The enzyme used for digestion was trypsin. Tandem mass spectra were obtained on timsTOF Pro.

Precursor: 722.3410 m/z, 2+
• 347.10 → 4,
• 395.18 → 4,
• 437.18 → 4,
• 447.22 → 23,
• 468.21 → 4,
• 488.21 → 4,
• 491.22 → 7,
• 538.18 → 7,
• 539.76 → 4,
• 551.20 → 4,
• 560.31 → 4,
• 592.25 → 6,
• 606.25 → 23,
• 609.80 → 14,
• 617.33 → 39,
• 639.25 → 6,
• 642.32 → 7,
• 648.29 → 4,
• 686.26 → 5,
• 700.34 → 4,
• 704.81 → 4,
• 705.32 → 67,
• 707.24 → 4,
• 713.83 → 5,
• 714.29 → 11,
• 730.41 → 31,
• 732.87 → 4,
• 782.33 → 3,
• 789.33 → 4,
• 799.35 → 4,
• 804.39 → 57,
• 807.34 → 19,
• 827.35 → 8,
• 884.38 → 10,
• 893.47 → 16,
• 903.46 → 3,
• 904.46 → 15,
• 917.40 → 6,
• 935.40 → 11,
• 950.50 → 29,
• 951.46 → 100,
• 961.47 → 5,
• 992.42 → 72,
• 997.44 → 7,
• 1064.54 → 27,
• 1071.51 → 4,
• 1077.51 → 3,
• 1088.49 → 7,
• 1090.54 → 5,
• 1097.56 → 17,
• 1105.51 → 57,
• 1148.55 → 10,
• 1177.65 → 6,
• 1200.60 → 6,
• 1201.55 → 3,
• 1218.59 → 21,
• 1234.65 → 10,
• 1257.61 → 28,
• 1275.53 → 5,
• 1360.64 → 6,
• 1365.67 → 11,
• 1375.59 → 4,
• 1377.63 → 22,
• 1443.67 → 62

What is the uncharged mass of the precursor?
1442.667 Da, the result of (m/z minus 1.00728) times 2.

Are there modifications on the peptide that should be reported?
Yes, modified as follows: carbamidomethylation on C3 and deamidation on N10.

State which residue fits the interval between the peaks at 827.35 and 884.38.
Subtraction gives 57.03, which matches the residue mass of glycine (G) (57.02).

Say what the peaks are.
1443.67 → precursor
617.33 → y7
730.41 → y8
950.50 → y10
1257.61 → y12
447.22 → y5
1097.56 → y11
893.47 → y9
884.38 → b8
827.35 → b7
997.44 → b9
713.83 → precursor-17^2
347.10 → b3
799.35 → a7
560.31 → y6

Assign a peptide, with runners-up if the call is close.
{"GEC[+57.0215]FGYLGIN[+0.9840]GAGK": 0.90}